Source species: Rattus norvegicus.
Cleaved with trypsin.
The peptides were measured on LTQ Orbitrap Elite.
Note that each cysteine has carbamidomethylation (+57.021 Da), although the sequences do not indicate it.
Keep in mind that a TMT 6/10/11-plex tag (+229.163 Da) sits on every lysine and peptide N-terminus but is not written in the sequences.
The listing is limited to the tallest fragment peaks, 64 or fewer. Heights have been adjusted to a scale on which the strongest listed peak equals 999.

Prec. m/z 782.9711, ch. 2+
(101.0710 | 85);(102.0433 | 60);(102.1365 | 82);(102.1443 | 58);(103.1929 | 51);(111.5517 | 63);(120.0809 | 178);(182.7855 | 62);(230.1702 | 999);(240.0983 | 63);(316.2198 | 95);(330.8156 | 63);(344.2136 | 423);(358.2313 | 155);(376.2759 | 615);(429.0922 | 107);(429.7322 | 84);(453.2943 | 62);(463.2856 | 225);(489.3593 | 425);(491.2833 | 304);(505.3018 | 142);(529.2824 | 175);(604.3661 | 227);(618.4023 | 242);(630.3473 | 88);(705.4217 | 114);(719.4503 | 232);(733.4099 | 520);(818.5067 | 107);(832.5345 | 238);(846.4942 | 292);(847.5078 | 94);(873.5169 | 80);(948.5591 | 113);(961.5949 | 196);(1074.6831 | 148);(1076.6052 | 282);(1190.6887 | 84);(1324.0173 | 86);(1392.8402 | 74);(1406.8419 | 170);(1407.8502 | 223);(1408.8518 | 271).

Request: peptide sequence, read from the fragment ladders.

The 2+ precursor ion, m/z 782.9711, has neutral mass 1563.928 Da.

y series read C-terminus first; origin at water plus a proton (19.018):
y1 376.2759: +357.2581 = K(+229.16)
y2 489.3593: +113.0834 = L/I
y3 618.4023: +129.0430 = E
y4 719.4503: +101.0480 = T
y5 832.5345: +113.0842 = L/I
How far from the last y ion to MH+? 732.40 = an open gap

The b-ion series, read from the N-terminus, with a start of 1.007 (one proton):
b1 344.2136: +343.2063 = N with the terminal +229.16
b2 491.2833: +147.0697 = F
b3 604.3661: +113.0828 = L/I
b4 733.4099: +129.0438 = E
b5 846.4942: +113.0843 = L/I

The matched peptide reads NFLELTELK and has a calculated mass of 1563.928 Da. The steps do not tell L from I, so the letters chosen there are not shown by the ladders.

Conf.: almost certain, 99%
What each peak is: 120.0809 is immonium F; 230.1702 is intact tag; 316.2198 is a1; 344.2136 is b1; 376.2759 is y1; 463.2856 is a2; 489.3593 is y2; 491.2833 is b2; 604.3661 is b3; 618.4023 is y3; 719.4503 is y4; 733.4099 is b4; 832.5345 is y5; 846.4942 is b5